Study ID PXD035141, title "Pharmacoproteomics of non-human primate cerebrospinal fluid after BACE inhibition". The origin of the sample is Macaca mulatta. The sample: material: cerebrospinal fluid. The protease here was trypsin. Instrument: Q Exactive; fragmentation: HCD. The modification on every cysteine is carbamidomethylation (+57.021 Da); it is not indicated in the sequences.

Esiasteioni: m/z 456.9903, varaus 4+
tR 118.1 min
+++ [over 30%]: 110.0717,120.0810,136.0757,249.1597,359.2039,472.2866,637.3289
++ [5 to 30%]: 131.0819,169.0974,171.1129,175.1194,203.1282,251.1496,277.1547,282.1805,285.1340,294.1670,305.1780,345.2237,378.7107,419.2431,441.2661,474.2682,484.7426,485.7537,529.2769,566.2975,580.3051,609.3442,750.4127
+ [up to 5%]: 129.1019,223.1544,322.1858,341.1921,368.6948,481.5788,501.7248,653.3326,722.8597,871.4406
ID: TPALHFTSVDFHLPSR (99%)
Mods: none
Calculated monoisotopic mass: 1823.9319 Da
Precursor mass error: +0.1 ppm
Matched intensity: 53%
Backbone bonds with an ion: 10 of 15
Order not shown by the fragments: T1-L4, F6-T7, P14-S15
Ions assigned: 110.0717 is Imm-H, 120.0810 is Imm-F, 169.0974 is internal PA, 171.1129 is a2, 175.1194 is y1, 223.1544 is internal LH-CO, 251.1496 is internal LH, 282.1805 is internal PAL, 285.1340 is internal HF, 305.1780 is y5++, 322.1858 is internal ALH, 341.1921 is y3-H2O, 359.2039 is y3, 378.7107 is y6++, 419.2431 is internal PALH, 472.2866 is y4, 481.5788 is y12+++, 485.7537 is y8++, 529.2769 is y9++, 609.3442 is y5, 653.3326 is y11++, 871.4406 is y7